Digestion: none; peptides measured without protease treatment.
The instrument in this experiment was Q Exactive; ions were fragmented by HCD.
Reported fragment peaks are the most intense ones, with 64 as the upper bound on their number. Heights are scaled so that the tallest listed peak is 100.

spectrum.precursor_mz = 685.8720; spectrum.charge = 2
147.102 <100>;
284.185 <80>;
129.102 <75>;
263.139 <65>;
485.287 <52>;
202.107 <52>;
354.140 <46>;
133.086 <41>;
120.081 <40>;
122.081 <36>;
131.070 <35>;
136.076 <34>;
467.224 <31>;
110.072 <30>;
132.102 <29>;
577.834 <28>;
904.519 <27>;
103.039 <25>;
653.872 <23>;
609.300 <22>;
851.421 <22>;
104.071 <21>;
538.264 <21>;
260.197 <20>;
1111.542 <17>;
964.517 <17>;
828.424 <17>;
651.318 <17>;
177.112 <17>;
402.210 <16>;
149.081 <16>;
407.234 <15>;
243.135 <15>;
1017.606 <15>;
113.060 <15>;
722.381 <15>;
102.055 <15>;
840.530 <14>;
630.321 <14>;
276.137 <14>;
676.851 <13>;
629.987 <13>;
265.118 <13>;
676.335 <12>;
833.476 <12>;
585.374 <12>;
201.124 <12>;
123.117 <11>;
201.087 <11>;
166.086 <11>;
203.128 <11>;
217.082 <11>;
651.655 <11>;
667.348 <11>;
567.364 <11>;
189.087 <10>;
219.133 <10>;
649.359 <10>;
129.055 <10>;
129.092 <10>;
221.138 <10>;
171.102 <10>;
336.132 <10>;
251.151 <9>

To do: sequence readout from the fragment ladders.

The precursor's neutral mass is 1369.729 Da, given m/z 685.8720 and charge 2+.

y ions read from the C-terminal end; the starting point is water plus a proton (19.018):
y1 132.102: +113.084 = L/I
y2 260.197: +128.095 = K
y3 407.234: +147.037 = M(+15.99)
y5 649.359: +242.125 = a gap that fits E + L/I, or K + N (order open)
y7 833.476: +184.117 = a gap that fits A + L/I (order open)
y8 904.519: +71.043 = A
y9 1017.606: +113.087 = L/I
Mass difference, last y ion to MH+: 353.13 = residues not identified by this step

b ions: N-terminus first, starting mass one proton (1.007):
b2 217.082: +216.075 = a gap that fits C + L/I, or D + T, or E + S (order open)
b3 354.140: +137.058 = H
b4 467.224: +113.084 = L/I
b5 538.264: +71.040 = A
b6 609.300: +71.036 = A
b7 722.381: +113.081 = L/I
b8 851.421: +129.040 = E
b9 964.517: +113.096 = L/I
b10 1111.542: +147.025 = M(+15.99)
Gap from the last b ion to MH+ - H2O: 241.18 = a gap that fits K + L/I (order open)

So far the sequence reads [216.075 Da]HLAALELM(ox)KL, with masses in place of the unread parts. L stands for leucine or isoleucine, which have the same mass.

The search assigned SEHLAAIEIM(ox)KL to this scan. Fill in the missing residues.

- SE: calculated 216.075, observed 216.075
Total: 1369.728 Da calculated, 1369.729 Da from the precursor.

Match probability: 99%
Fragment matches: 102.06 -> immonium E; 110.07 -> immonium H; 132.10 -> y1; 189.09 -> a2; 217.08 -> b2; 260.20 -> y2; 336.13 -> b3-H2O; 354.14 -> b3; 407.23 -> y3; 467.22 -> b4; 538.26 -> b5; 577.83 -> y10++; 609.30 -> b6; 649.36 -> y5; 653.87 -> parent-CH4SO++; 722.38 -> b7; 833.48 -> y7; 851.42 -> b8; 904.52 -> y8; 964.52 -> b9; 1017.61 -> y9; 1111.54 -> b10